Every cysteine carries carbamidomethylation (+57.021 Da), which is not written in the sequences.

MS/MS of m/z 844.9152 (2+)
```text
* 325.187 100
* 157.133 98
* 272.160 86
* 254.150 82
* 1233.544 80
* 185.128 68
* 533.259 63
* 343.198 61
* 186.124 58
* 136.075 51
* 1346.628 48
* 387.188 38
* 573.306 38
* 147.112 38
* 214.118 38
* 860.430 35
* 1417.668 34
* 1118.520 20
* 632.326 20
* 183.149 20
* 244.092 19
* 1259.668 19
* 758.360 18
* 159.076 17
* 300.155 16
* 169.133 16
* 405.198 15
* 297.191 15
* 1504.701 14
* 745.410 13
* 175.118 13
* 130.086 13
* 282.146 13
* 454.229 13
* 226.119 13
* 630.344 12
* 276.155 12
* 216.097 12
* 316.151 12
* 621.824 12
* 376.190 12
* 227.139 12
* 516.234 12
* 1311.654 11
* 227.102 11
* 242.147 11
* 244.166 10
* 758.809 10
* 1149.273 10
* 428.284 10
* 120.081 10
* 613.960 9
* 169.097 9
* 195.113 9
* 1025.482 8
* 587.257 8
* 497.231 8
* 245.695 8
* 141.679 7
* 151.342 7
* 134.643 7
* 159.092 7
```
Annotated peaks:
130.09 → y1-NH3+
147.11 → y1+
157.13 → a2+
159.08 → SA internal
185.13 → b2+
244.17 → a3+
254.15 → b3-H2O+
272.16 → b3+
276.16 → y2+
300.16 → ALD internal
325.19 → b4-H2O+
343.20 → b4+
387.19 → y3-H2O+
405.20 → y3+
516.23 → y4-NH3+
533.26 → y4+
632.33 → y5+
745.41 → y6+
860.43 → y7+
1118.52 → y9+
1233.54 → y10+
1346.63 → y11+
1417.67 → y12+
1504.70 → y13+
Peptide candidates: {"ALSALDEEDLVQEEK": "99%"}
PTMs: none | Formula: C71H117N17O30 | Monoisotopic mass: 1687.8152 Da | Precursor error: +0.4 ppm | Share of listed intensity explained: 63% | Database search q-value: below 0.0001

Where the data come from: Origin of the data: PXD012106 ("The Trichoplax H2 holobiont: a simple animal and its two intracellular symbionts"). organism=Trichoplax sp. H2. FASP digestion of pooled Trichoplax (10 or 30 animals), 0.8-3 ug peptide, nanoLC 75 cm C18 column with 460 min gradient, Q Exactive Plus. The sample: material: whole animals. Proteins were digested with trypsin. The data were collected using HCD fragmentation.